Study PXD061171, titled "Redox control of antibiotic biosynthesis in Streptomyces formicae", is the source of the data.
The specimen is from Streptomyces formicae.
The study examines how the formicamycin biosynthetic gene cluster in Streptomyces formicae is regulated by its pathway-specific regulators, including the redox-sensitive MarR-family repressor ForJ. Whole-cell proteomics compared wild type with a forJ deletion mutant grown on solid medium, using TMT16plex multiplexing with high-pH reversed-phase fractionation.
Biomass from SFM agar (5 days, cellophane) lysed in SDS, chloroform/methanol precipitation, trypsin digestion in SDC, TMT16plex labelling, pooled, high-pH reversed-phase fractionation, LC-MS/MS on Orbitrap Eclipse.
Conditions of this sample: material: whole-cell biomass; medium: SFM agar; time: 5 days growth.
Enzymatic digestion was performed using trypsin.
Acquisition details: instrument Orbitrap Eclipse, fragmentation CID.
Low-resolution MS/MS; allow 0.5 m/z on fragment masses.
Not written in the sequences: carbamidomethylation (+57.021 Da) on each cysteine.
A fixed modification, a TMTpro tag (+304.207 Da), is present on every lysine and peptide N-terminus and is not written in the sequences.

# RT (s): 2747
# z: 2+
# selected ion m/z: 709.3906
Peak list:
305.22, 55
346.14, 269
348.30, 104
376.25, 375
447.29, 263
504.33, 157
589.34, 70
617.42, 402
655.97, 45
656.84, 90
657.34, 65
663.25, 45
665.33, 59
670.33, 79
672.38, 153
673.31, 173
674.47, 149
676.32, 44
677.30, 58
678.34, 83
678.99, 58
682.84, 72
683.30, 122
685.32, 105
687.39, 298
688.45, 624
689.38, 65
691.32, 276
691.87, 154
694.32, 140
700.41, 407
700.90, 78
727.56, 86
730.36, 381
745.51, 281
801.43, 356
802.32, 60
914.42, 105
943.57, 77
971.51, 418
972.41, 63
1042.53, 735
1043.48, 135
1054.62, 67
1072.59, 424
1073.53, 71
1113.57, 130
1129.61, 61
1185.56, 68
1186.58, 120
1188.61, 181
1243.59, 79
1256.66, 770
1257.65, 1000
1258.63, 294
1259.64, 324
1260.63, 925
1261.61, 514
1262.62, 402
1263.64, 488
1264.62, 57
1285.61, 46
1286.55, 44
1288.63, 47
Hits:
  AAGLAGPTEGGGR (confident, 99%)
Bond coverage: 11 of 12
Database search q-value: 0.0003
Organism: Streptomyces formicae
Precursor neutral mass: 1416.767 Da
Peaks accounted for: 346.14 -> y4; 348.30 -> a1; 376.25 -> b1; 447.29 -> b2; 504.33 -> b3; 589.34 -> a4; 617.42 -> b4; 670.33 -> b5-H2O; 673.31 -> y7; 688.45 -> b5; 689.38 -> b5 M+1; 700.41 -> precursor-H2O²⁺; 730.36 -> y8; 745.51 -> b6; 801.43 -> y9; 802.32 -> y9 M+1; 914.42 -> y10; 943.57 -> b8; 971.51 -> y11; 972.41 -> y11 M+1; 1042.53 -> y12; 1043.48 -> y12 M+1; 1054.62 -> b9-H2O; 1072.59 -> b9; 1073.53 -> b9 M+1; 1129.61 -> b10; 1186.58 -> b11; 1243.59 -> b12